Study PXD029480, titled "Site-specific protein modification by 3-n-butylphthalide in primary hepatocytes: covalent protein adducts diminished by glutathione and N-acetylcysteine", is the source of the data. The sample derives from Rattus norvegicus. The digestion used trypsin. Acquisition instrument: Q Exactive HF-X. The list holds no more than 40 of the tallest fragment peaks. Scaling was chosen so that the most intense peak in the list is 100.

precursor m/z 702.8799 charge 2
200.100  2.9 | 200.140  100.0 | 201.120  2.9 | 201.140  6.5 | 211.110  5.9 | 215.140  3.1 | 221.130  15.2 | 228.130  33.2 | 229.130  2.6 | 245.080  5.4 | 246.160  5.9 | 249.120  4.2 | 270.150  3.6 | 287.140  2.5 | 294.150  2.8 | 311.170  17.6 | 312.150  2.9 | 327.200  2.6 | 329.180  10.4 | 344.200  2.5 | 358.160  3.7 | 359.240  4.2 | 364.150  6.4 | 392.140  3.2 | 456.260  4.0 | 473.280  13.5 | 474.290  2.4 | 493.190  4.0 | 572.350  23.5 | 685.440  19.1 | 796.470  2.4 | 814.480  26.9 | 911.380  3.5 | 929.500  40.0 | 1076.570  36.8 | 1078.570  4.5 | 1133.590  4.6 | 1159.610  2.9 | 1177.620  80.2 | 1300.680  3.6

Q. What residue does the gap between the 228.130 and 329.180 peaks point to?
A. The peaks are 101.050 apart, matching threonine (T) with residue mass 101.048.

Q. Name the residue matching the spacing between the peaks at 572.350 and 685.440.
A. The match is leucine or isoleucine (L/I): gap 113.090, residue mass 113.084.

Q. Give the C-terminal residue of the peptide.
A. That is arginine (R).

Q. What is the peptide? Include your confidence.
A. NITFDEIVNIAR, 0.99

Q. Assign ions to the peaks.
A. 200.140: a2, 1177.620: y10, 929.500: y8, 1076.570: y9, 228.130: b2, 814.480: y7, 572.350: y5, 685.440: y6, 311.170: b3-H2O, 473.280: y4, 329.180: b3, 364.150: int TFD, 211.110: b2-NH3, 246.160: y2, 359.240: y3, 456.260: y4-NH3, 493.190: int TFDE, 358.160: int DEI, 215.140: int IT, 312.150: b3-NH3, 1159.610: b10, 229.130: y2-NH3, 327.200: int IVN, 796.470: y7-H2O

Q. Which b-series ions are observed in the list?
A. b2, b3 and b10.